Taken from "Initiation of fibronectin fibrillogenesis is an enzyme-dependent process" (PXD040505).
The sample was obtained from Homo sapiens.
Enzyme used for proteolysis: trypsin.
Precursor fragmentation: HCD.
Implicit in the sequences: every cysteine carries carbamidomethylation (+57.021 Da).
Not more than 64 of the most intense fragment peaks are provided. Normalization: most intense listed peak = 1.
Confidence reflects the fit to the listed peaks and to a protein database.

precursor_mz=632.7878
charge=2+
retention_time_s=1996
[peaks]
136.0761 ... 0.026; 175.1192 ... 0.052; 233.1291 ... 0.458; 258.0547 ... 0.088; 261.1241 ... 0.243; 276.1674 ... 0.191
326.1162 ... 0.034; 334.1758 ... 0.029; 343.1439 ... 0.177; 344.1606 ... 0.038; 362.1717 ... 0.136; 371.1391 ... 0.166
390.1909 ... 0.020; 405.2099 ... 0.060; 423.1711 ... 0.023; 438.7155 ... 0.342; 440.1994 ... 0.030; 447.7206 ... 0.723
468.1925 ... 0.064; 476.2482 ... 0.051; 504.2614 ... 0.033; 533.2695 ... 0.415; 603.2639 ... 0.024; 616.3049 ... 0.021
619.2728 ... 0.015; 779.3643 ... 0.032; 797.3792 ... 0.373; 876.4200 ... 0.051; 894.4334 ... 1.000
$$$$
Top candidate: CN(-nh3)LPYTGAETR - good, 90%
Modified residues: ammonia loss on N2 | Precursor error: +4.5 ppm | Backbone bonds with an ion: 8 of 10 | Protein's organism: Homo sapiens | Neutral mass: 1263.561 Da
Identified fragments: y1 (175.1192); y2 (276.1674); y3 (405.2099); y4 (476.2482); y5 (533.2695); y7 (797.3792); y8 (894.4334); y8 2+ (447.7206); y9 2+ (504.2614); b2 (258.0547); b3 (371.1391); b4 (468.1925); y6-H2O (616.3049); y7-H2O (779.3643); y7-H2O 2+ (390.1909); y8-H2O (876.4200); y8-H2O 2+ (438.7155); a3 (343.1439); a4 (440.1994); internal PY-CO (233.1291); internal PY (261.1241); internal PYT-H2O (344.1606); internal PYT (362.1717); internal PYTGAE (619.2728); imm(Y) (136.0761)